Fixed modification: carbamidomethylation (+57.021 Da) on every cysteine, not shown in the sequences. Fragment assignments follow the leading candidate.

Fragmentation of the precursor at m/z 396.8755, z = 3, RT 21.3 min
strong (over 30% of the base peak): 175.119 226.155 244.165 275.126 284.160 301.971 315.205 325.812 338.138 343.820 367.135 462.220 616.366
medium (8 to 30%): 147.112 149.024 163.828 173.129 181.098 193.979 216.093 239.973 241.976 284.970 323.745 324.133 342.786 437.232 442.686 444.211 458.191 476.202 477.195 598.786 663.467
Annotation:
ion	m/z
y1	147.11
y2-H2O	226.16
y2	244.17
b2	275.13
y3	315.21
b4-H2O	458.19
b4	476.20
y6	616.37
Ranking:
#1 HHNSPSTIAPK - 99%
Molecular formula: C51H81N17O16 | Precursor error: -0.0 ppm | Matched intensity: 31% | Cleavages seen: 6 of 10 | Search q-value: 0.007 | Observed mass: 1187.605 Da | Order not fixed by the main ion series: N3-S4, S6-I8

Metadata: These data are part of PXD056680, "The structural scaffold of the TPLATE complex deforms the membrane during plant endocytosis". Sample organism: Arabidopsis thaliana. Peptides were produced with trypsin as the protease.